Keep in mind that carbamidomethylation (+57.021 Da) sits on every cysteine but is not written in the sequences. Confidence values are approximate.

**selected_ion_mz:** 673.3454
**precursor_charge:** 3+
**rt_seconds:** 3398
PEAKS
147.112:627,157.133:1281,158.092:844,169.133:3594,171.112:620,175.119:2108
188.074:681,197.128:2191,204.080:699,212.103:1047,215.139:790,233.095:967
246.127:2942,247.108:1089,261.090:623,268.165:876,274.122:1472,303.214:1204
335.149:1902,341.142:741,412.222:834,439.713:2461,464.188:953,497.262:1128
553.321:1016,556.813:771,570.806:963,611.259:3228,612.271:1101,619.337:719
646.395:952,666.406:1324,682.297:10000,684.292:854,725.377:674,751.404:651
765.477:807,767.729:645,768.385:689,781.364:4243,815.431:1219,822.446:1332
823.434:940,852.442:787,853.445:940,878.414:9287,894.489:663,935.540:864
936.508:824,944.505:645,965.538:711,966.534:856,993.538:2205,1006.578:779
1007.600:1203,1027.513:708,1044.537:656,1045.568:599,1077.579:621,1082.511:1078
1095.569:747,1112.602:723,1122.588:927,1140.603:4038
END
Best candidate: LKDVHETLGFPVAFECR, probability 0.99
Mods: only the fixed ones | Chemical formula: C91H140N24O26S | Mass error: +2.6 ppm | Backbone bonds with an ion: 10 of 16 | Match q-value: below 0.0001 | Protein match: Titin (Ttn, A2ASS6) | Residues: 8010-8026 | Observed mass: 2017.014 Da | Residues whose order the peaks leave open: L1-T7
Labelled peaks: 175.119 [y1]; 335.149 [y2]; 464.188 [y3]; 611.259 [y4]; 682.297 [y5]; 781.364 [y6]; 878.414 [y7]; 439.713 [y7(2+)]; 1082.511 [y9]; 823.434 [b7]; 412.222 [b7(2+)]; 936.508 [b8]; 993.538 [b9]; 1140.603 [b10]; 570.806 [b10(2+)]; 619.337 [b11(2+)]; 158.092 [y1-NH3]; 1122.588 [b10-H2O]; 965.538 [a9]; 1112.602 [a10]; 169.133 [internal PV-CO]; 171.112 [internal LG]; 197.128 [internal PV]; 215.139 [internal TL]; 268.165 [internal PVA]; 966.534 [a9 iso1]

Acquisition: Organism: Mus musculus. Proteins were digested with trypsin. Fragmentation was carried out by HCD, with Q Exactive HF as the instrument.